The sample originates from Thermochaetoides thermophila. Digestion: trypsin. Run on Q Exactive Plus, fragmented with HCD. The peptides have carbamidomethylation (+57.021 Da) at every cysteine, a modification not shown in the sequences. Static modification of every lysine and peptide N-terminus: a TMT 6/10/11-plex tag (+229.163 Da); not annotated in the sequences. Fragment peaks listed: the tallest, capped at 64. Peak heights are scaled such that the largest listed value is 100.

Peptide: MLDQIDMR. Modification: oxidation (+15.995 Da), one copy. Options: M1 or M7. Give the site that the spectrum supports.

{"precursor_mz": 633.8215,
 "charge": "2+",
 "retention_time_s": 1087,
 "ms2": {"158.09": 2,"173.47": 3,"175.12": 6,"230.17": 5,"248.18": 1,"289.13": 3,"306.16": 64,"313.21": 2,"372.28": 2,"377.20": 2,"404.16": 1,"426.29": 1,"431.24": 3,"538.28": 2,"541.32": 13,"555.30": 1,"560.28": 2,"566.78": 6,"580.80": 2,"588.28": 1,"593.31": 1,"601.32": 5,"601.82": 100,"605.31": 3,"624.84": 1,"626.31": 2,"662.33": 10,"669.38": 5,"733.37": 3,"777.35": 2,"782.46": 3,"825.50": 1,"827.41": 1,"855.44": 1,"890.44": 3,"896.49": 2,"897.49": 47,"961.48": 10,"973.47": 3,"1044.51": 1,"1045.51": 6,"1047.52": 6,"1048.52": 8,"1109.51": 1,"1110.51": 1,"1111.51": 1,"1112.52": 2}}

The modification resides on M1; written in full, M[Oxidation]LDQIDMR. With the modification on M1 there is a fit to y2 at 306.16, y5 at 662.33 and b6 at 961.48; with it on M7 there is not.

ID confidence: almost certain
Explained peaks:
601.82: parent-CH4SO²⁺
306.16: y2
897.49: b6-CH4SO
541.32: b3-CH4SO
662.33: y5
961.48: b6
175.12: y1
230.17: whole tag
669.38: b4-CH4SO
289.13: y2-NH3
782.46: b5-CH4SO
890.44: y7
605.31: b3
733.37: b4
377.20: b1
777.35: y6
158.09: y1-NH3
404.16: y3-NH3
426.29: b2-CH4SO